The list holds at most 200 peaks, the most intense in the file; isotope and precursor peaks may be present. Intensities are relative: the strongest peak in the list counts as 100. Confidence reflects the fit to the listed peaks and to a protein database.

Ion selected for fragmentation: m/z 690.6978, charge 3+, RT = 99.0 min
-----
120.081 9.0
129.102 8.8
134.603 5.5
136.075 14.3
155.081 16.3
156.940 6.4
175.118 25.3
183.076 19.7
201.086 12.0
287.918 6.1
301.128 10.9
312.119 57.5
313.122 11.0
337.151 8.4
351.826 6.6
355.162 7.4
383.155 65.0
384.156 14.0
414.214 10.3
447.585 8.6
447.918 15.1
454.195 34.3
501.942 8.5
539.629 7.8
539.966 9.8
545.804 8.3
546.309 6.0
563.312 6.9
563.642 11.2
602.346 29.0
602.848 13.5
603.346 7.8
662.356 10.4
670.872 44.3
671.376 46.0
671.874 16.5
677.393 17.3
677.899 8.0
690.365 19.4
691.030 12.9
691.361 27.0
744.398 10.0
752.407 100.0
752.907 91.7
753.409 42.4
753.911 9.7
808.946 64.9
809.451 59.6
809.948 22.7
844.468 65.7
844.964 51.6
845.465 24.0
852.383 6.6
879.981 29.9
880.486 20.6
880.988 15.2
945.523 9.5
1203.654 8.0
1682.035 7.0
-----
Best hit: (pyro)-EAEAAIYHLQLFEELRR 75%
Peak labels: immonium F at 120.081, immonium Y at 136.075, a2 at 155.081, y1 at 175.118, b2 at 183.076, int. AE at 201.086, int. YH at 301.128, b3 at 312.119, b3 M+1 at 313.122, a4 at 355.162, b4 at 383.155, b4 M+1 at 384.156, int. IYH at 414.214, b5 at 454.195, y8^2 at 545.804, y8^2 M+1 at 546.309, y9^2 at 602.346, y9^2 M+1 at 602.848, y9^2 M+2 at 603.346, y10-17^2 at 662.356, y10^2 at 670.872, y10^2 M+1 at 671.376, y10^2 M+2 at 671.874, y11^2 at 752.407, y11^2 M+1 at 752.907, y11^2 M+2 at 753.409, y11^2 M+3 at 753.911, y12^2 at 808.946, y12^2 M+1 at 809.451, y12^2 M+2 at 809.948, y13^2 at 844.468, y13^2 M+1 at 844.964, y13^2 M+2 at 845.465, y14^2 at 879.981, y14^2 M+1 at 880.486, y14^2 M+2 at 880.988, y7-17 at 945.523

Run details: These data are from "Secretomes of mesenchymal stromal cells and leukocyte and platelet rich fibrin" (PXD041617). Species: Homo sapiens. Sample details: material: L-PRF conditioned medium; extract: conditioned medium, 3 kDa ultrafiltration. The protein sample was treated with trypsin for digestion. Acquired on LTQ Orbitrap Elite with HCD.